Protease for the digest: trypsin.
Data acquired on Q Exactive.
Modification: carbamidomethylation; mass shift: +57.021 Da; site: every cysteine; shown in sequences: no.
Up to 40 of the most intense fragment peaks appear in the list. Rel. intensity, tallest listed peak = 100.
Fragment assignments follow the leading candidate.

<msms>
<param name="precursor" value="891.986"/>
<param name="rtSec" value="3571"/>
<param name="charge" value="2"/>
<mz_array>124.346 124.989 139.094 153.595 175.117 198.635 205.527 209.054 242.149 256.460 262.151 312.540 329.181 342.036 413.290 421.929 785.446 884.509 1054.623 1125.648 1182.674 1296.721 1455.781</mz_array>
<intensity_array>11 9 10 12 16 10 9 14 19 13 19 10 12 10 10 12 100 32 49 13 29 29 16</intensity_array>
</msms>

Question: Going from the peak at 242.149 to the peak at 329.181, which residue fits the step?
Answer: The gap comes to 87.032. The residue that fits is serine (S), residue mass 87.032.

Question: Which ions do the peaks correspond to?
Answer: 175.117 -> y1 +R; 262.151 -> y2 +S; 785.446 -> y7; 884.509 -> y8 +V; 1054.623 -> y10 +GL; 1125.648 -> y11 +A; 1182.674 -> y12 +G; 1296.721 -> y13 +N; 242.149 -> b3 +AAV; 329.181 -> b4 +S

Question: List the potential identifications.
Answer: AAVSSANGAGLVPVVVESR 0.99

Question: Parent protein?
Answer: HTH tetR-type domain-containing protein (NITMOv2_3878, A0A0K2GH27), residues 85 to 103.

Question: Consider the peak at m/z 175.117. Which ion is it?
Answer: m/z 175.117 is due to y1, that is, the last residue (R), charge 1+.

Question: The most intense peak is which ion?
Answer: Identity of m/z 785.446: y7 - the last 7 residues (PVVVESR), charge 1+.

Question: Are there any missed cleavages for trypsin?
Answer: None present.